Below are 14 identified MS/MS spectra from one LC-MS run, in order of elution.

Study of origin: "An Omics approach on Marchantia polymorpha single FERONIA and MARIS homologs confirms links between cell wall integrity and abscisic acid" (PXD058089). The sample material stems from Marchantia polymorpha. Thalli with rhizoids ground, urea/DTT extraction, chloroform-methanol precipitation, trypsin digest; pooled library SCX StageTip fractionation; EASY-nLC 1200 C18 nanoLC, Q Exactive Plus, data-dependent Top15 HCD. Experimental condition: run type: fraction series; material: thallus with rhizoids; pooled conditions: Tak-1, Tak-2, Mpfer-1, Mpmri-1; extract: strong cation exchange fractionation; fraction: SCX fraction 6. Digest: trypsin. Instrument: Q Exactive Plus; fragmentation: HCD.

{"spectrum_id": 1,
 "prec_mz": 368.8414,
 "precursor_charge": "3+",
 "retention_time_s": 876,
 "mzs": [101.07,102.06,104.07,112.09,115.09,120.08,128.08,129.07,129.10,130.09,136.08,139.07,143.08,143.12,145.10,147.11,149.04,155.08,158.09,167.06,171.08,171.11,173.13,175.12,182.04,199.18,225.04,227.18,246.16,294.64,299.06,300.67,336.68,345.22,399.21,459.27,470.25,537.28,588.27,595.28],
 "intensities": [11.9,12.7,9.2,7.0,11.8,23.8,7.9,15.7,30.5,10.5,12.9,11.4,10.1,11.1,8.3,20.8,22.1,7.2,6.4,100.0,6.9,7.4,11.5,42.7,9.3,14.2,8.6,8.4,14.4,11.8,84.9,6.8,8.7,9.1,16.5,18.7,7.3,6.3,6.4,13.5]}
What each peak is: y1 +R at 175.12 | y3 +SH at 399.21 | y4 +A at 470.25 | y6++ +TT at 336.68 | y1-NH3 at 158.09 | imm R-NH3 at 112.09
Best candidate: DM[Oxidation]GLTTASHR
How sure: probable
Other possibilities: none

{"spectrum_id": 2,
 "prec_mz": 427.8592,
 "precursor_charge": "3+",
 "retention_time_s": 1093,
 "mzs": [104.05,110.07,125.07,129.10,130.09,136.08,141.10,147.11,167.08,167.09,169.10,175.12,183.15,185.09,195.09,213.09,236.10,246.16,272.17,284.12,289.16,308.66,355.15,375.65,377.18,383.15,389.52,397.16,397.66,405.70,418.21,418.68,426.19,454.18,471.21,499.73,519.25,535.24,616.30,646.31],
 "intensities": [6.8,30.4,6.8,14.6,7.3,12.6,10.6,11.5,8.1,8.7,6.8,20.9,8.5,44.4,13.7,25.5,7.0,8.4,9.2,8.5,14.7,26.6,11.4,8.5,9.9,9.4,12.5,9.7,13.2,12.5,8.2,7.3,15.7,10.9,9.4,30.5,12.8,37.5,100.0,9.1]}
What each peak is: y1 +R at 175.12 | y2 +N at 289.16 | y3 +E at 418.21 | y4 +T at 519.25 | y5 +P at 616.30 | y5++ at 308.66 | y6++ +H at 377.18 | y8++ +MG at 471.21 | y9++ +G at 499.73 | y10++ +A at 535.24 | y11+++ +P at 389.52 | b2 +DP at 213.09 | b3 +A at 284.12 | a2 at 185.09 | internal-PA-CO at 141.10 | internal-GH-CO at 167.09 | internal-PA at 169.10 | internal-GH at 195.09 | internal-GMGH at 383.15 | imm M at 104.05 | imm H at 110.07
Best candidate: DPAGMGHPTENR
How sure: secure
Other possibilities: none

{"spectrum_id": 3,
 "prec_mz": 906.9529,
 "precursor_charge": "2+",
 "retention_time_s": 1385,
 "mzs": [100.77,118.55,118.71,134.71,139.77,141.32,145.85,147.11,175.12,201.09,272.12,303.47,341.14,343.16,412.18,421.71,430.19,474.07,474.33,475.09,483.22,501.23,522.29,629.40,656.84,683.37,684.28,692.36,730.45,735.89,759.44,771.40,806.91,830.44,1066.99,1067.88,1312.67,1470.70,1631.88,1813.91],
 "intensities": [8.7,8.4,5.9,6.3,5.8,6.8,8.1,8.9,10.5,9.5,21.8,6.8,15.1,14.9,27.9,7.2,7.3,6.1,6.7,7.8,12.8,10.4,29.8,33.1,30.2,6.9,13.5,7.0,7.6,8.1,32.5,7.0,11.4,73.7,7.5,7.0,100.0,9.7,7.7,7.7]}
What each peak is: y1 +K at 147.11 | y5 at 629.40 | y12 at 1312.67 | y12++ at 656.84 | y13++ +A at 692.36 | y15++ +AS at 771.40 | y16++ +A at 806.91 | b2 +AE at 201.09 | b3 +A at 272.12 | b4 +A at 343.16 | b5 +S at 430.19 | b6 +A at 501.23 | b5-H2O at 412.18 | b6-H2O at 483.22
Best candidate: AEAASAPGGVEEDPEKKK
How sure: probable
Other possibilities: none

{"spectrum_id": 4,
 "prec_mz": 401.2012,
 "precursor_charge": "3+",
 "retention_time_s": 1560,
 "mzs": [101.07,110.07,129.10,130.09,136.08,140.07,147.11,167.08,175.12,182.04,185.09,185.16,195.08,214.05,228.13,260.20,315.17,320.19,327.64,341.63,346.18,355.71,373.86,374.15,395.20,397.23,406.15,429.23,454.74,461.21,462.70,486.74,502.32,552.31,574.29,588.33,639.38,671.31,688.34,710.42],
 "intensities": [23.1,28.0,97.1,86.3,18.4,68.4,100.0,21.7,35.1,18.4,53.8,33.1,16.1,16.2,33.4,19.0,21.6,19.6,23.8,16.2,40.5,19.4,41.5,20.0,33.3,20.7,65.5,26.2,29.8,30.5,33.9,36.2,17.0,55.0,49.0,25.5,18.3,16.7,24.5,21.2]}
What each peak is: y1 +K at 147.11 | y2 +I at 260.20 | y4 +EL at 502.32 | y5 +H at 639.38 | y5++ at 320.19 | y6 +A at 710.42 | y6++ at 355.71 | y7++ +M[Oxidation] at 429.23 | y8++ +D at 486.74 | y1-H2O at 129.10 | y1-NH3 at 130.09 | y7-CH4SO++ at 397.23 | y8-CH4SO++ at 454.74 | b6-H2O++ at 341.63 | b7-H2O++ at 406.15 | b8-H2O++ at 462.70 | a1 at 101.07 | precursor-H2O+++ at 395.20 | imm H at 110.07
Best candidate: QTDM[Oxidation]AHELIK
How sure: secure
Other possibilities: none
Probable co-eluting peptide: LNLDGNR (2+, m/z 401.21): y1 at 175.12 | b2 at 228.13 | y3 at 346.18 | y4 at 461.21 | y5 at 574.29 | y6 at 688.34

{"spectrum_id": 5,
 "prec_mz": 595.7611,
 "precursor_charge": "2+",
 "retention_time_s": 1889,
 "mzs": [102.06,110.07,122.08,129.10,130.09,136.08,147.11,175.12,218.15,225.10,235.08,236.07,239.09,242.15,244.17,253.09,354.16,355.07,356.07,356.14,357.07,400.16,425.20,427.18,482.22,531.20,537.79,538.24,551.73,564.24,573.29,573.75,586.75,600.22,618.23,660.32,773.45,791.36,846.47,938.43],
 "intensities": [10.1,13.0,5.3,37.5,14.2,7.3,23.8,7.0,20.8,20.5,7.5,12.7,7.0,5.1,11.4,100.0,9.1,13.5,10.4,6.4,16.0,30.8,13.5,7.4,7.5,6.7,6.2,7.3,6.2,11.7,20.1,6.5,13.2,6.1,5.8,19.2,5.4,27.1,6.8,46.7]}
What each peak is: y1 +K at 147.11 | y2 +A at 218.15 | y5 +PEE at 573.29 | y6 +S at 660.32 | y7 +M at 791.36 | y8 +F at 938.43 | y9++ +H at 538.24 | b2 +DH at 253.09 | b3 +F at 400.16 | b4 +M at 531.20 | b5 +S at 618.23 | y1-H2O at 129.10 | y1-NH3 at 130.09 | b2-H2O at 235.08 | b5-H2O at 600.22 | a2 at 225.10 | precursor-H2O++ at 586.75 | internal-PEE at 356.14 | internal-PEEA at 427.18 | imm E at 102.06 | imm H at 110.07
Best candidate: DHFMSPEEAK
How sure: secure
Other possibilities: none

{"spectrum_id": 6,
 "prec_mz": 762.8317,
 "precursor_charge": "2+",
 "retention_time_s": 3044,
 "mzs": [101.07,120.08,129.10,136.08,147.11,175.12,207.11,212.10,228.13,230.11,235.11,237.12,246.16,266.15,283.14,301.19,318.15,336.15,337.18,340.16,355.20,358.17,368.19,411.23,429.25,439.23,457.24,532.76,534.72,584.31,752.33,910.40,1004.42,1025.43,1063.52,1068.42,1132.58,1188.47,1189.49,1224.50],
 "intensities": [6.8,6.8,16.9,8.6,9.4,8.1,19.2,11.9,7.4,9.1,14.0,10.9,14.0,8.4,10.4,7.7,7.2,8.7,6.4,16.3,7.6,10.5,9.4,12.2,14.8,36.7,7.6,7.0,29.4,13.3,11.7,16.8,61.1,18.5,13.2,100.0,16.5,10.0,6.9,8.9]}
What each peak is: y1 +R at 175.12 | y8 at 1068.42 | y8++ at 534.72 | y10 +GV at 1224.50 | b3 +AGT at 230.11 | b5 +AG at 358.17 | b6 +V at 457.24 | y8-CH4SO at 1004.42 | b3-H2O at 212.10 | b4-H2O at 283.14 | b5-H2O at 340.16 | b6-H2O at 439.23 | a2 at 101.07 | a6 at 429.25 | internal-AGV at 228.13
Best candidate: AGTAGVPSM[Oxidation]SEWC[Carbamidomethyl]R
How sure: probable
Other possibilities: none
Probable co-eluting peptide: SFTYDGTGGYNDAR (2+, m/z 762.32): b2 at 235.11 | y2 at 246.16 | b3 at 336.15 | y7 at 752.33 | y9 at 910.40 | y10 at 1025.43

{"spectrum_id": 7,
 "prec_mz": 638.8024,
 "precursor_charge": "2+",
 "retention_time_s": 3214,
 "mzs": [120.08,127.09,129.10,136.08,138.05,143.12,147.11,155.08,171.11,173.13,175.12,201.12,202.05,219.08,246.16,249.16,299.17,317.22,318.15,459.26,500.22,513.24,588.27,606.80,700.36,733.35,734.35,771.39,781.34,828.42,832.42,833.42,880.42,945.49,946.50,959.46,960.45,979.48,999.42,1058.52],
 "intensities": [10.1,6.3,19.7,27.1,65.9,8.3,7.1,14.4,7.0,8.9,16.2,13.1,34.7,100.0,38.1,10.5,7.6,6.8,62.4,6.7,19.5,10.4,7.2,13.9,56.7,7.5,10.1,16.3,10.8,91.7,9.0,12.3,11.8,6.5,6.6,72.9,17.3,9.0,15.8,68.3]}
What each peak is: y1 +R at 175.12 | y2 +A at 246.16 | y6 at 700.36 | y7 +A at 771.39 | y8 +G at 828.42 | y9 +M at 959.46 | y10 +V at 1058.52 | b2 +AM[Oxidation] at 219.08 | b3 +V at 318.15 | b2-CH4SO at 155.08 | b6-CH4SO at 513.24 | precursor-CH4SO++ at 606.80
Best candidate: AM[Oxidation]VMGAPLEDAR
How sure: secure
Other possibilities: none

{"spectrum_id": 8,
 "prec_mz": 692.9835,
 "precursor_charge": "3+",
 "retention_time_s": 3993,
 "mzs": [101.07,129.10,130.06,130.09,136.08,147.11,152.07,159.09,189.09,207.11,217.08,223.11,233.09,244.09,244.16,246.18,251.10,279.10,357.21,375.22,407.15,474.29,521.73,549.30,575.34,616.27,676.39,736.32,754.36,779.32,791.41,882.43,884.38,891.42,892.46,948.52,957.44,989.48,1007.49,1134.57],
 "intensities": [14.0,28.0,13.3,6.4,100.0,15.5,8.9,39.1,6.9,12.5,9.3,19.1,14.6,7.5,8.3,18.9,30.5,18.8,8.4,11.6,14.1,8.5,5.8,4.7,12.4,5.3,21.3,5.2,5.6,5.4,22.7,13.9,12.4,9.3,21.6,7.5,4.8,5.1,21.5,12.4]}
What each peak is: y1 +K at 147.11 | y2 +V at 246.18 | y3 +E at 375.22 | y4 +V at 474.29 | y5 +T at 575.34 | y6 +T at 676.39 | y7 +D at 791.41 | y8 +T at 892.46 | y9 +D at 1007.49 | y13++ at 754.36 | y16++ +DQY at 957.44 | b2 +YD at 279.10 | b3 +Q at 407.15 | b7 at 884.38 | y1-H2O at 129.10 | y1-NH3 at 130.09 | y3-H2O at 357.21 | y9-H2O at 989.48 | y15-NH3++ at 891.42 | a2 at 251.10 | internal-DT-CO at 189.09 | internal-DT at 217.08 | internal-DQ at 244.09 | imm Q at 101.07 | imm Y at 136.08 | imm W at 159.09
Best candidate: YDQYKDAWDTDTTVEVK
How sure: secure
Other possibilities: none

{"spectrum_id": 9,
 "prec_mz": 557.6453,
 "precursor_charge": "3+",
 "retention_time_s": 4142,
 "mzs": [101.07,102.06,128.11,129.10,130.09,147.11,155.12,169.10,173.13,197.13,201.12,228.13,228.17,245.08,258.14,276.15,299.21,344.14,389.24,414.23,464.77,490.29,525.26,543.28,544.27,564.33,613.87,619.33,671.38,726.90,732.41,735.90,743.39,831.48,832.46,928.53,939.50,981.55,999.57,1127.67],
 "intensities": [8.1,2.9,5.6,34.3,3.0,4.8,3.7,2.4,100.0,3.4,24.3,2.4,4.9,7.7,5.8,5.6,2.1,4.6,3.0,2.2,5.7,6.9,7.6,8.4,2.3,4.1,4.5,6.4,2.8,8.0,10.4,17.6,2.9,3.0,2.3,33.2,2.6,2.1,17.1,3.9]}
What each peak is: y1 +K at 147.11 | y2 +E at 276.15 | y3 +I at 389.24 | y4 +T at 490.29 | y5 +E at 619.33 | y6 +I at 732.41 | y7 +V at 831.48 | y8 +P at 928.53 | y8++ at 464.77 | y9 +A at 999.57 | y10 +K at 1127.67 | y10++ at 564.33 | y11++ +V at 613.87 | y12++ +D at 671.38 | y13++ +E at 735.90 | b2 +TV at 201.12 | b7 at 743.39 | y1-H2O at 129.10 | y1-NH3 at 130.09 | y2-H2O at 258.14 | y13-H2O++ at 726.90 | a2 at 173.13 | internal-AP at 169.10 | internal-PV at 197.13 | internal-VK at 228.17 | internal-ED at 245.08 | internal-VKA at 299.21 | internal-VED at 344.14 | internal-DVKA at 414.23 | imm E at 102.06
Best candidate: TVEDVKAPVIETIEK
How sure: secure
Other possibilities: none

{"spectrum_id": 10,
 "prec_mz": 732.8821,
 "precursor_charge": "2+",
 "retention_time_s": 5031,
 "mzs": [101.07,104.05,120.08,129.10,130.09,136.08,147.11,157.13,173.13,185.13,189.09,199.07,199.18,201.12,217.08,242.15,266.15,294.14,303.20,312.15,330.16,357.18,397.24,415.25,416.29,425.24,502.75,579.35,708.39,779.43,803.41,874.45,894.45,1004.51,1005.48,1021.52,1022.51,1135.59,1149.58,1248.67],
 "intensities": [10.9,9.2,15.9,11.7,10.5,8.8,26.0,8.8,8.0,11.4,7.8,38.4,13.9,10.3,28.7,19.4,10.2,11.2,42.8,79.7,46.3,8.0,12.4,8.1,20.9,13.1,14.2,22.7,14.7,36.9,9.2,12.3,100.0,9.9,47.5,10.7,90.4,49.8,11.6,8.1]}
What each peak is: y1 +K at 147.11 | y3 +GV at 303.20 | y4 +I at 416.29 | y5 +Y at 579.35 | y6 +E at 708.39 | y7 +A at 779.43 | y8 +D at 894.45 | y9 +Q at 1022.51 | y10 +L at 1135.59 | y11 +L at 1248.67 | b2 +ES at 217.08 | b3 +L at 330.16 | y1-H2O at 129.10 | y1-NH3 at 130.09 | y9-H2O at 1004.51 | y9-NH3 at 1005.48 | y9-H2O++ at 502.75 | b2-H2O at 199.07 | b3-H2O at 312.15 | b4-H2O at 425.24 | a2 at 189.09 | internal-SL-CO at 173.13 | internal-SL at 201.12 | internal-LQ at 242.15 | internal-LQD at 357.18 | imm Q at 101.07 | imm Y at 136.08
Best candidate: ESLLQDAEYIGVK
How sure: secure
Other possibilities: none

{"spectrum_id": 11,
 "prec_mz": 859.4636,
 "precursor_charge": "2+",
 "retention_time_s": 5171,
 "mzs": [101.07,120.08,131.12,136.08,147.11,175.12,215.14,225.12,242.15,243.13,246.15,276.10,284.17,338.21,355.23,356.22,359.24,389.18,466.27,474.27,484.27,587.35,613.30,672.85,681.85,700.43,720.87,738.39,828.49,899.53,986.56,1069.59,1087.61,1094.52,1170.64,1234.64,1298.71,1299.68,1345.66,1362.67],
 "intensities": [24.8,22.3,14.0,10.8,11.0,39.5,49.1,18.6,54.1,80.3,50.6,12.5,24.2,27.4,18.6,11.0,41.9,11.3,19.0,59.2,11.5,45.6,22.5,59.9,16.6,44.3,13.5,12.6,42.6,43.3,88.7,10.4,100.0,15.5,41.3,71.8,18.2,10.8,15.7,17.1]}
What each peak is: y1 +R at 175.12 | y2 +A at 246.15 | y3 +I at 359.24 | y4 +D at 474.27 | y5 +L at 587.35 | y6 +L at 700.43 | y7 +Q at 828.49 | y8 +A at 899.53 | y9 +S at 986.56 | y10 +T at 1087.61 | y11 +M[Oxidation] at 1234.64 | y12++ +Q at 681.85 | b2 +EL at 243.13 | b3 +L at 356.22 | b4 +Q at 484.27 | y10-H2O at 1069.59 | y11-CH4SO at 1170.64 | y12-H2O++ at 672.85 | b2-H2O at 225.12 | b3-H2O at 338.21 | b4-H2O at 466.27 | b5-H2O at 613.30 | a2 at 215.14 | internal-LQ at 242.15 | internal-QM[Oxidation] at 276.10 | internal-LLQ at 355.23 | internal-LQM[Oxidation] at 389.18 | imm Q at 101.07
Best candidate: ELLQM[Oxidation]TSAQLLDIAR
How sure: secure
Other possibilities: none

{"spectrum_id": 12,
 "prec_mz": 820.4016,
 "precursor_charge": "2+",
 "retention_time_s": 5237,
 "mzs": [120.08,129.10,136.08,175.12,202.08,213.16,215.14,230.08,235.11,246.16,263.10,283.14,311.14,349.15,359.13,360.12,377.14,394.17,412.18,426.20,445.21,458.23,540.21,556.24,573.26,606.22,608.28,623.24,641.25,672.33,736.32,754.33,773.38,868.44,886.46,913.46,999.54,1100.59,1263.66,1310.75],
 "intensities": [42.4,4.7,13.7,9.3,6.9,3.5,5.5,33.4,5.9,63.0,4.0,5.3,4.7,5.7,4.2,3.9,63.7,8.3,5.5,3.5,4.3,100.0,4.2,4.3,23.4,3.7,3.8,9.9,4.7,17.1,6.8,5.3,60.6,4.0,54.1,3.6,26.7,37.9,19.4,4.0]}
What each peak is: y1 +R at 175.12 | y2 +A at 246.16 | y4 +PD at 458.23 | y5 +D at 573.26 | y6 +V at 672.33 | y7 +T at 773.38 | y8 +L at 886.46 | y9 +L at 999.54 | y10 +T at 1100.59 | y11 +Y at 1263.66 | b2 +ND at 230.08 | b3 +F at 377.14 | b4 +Y at 540.21 | b5 +T at 641.25 | b6 +L at 754.33 | y5-NH3 at 556.24 | y8-H2O at 868.44 | b3-H2O at 359.13 | b3-NH3 at 360.12 | b5-H2O at 623.24 | b6-H2O at 736.32 | a2 at 202.08 | a3 at 349.15 | internal-TL at 215.14 | internal-DF-CO at 235.11 | internal-DF at 263.10 | internal-FY-CO at 283.14 | internal-FY at 311.14 | internal-FYT-H2O at 394.17 | internal-FYT at 412.18 | imm F at 120.08 | imm Y at 136.08
Best candidate: NDFYTLLTVDPDAR
How sure: secure
Other possibilities: none

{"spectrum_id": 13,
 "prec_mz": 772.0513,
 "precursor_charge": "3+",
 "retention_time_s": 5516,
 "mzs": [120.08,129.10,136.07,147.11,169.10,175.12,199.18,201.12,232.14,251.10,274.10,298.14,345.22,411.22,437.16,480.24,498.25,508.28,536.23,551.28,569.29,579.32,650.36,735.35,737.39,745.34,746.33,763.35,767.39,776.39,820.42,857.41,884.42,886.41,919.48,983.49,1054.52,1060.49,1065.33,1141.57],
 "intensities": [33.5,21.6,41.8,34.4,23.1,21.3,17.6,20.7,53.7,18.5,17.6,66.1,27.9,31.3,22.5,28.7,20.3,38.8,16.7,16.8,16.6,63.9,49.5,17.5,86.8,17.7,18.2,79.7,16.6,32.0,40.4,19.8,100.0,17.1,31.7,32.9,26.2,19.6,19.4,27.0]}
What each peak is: y1 +R at 175.12 | y2 +G at 232.14 | y3 +I at 345.22 | y4 +Y at 508.28 | y5 +A at 579.32 | y6 +A at 650.36 | y7 +S at 737.39 | y8 +M[Oxidation] at 884.42 | y9 +V at 983.49 | y10 +A at 1054.52 | y11 +S at 1141.57 | y15++ at 776.39 | b2 +YS at 251.10 | b4 +AD at 437.16 | b5 +V at 536.23 | b7 +NI at 763.35 | b10 +PAE at 1060.49 | y8-CH4SO at 820.42 | y15-H2O++ at 767.39 | b7-H2O at 745.34 | b7-NH3 at 746.33 | internal-PA at 169.10 | internal-LS at 201.12 | internal-SAD at 274.10 | internal-PAE at 298.14 | internal-IPAE at 411.22 | internal-PAELS at 498.25 | internal-PAELSA at 569.29 | imm Y at 136.07
Best candidate: YSADVNIPAELSAVM[Oxidation]SAAYIGR
How sure: secure
Other possibilities: none

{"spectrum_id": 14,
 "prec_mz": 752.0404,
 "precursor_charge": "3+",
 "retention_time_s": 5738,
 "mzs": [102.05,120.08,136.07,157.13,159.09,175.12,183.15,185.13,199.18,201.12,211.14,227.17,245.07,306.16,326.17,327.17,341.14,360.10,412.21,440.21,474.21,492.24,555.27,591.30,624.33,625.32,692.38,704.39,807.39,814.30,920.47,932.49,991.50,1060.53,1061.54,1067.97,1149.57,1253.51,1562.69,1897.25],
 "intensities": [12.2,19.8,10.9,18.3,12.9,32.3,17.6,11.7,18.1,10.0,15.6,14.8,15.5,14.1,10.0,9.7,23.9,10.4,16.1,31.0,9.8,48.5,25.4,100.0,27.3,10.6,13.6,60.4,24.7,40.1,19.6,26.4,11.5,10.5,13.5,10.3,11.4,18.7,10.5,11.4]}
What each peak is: y1 +R at 175.12 | y2 +M at 306.16 | y3 +W at 492.24 | y4 +V at 591.30 | y5 +I at 704.39 | y7 +DL at 932.49 | y8 +E at 1061.54 | b2 +AL at 185.13 | b6 at 624.33 | b10-H2O at 1060.53 | a2 at 157.13 | internal-LP-CO at 183.15 | internal-LI-CO at 199.18 | internal-LP at 211.14 | internal-LI at 227.17 | internal-DE at 245.07 | internal-PLD at 326.17 | internal-PEN at 341.14 | internal-DED at 360.10 | internal-PENV at 440.21 | imm E at 102.05 | imm W at 159.09
Best candidate: ALPENVPLDEDEDLIVWMR
How sure: secure
Other possibilities: none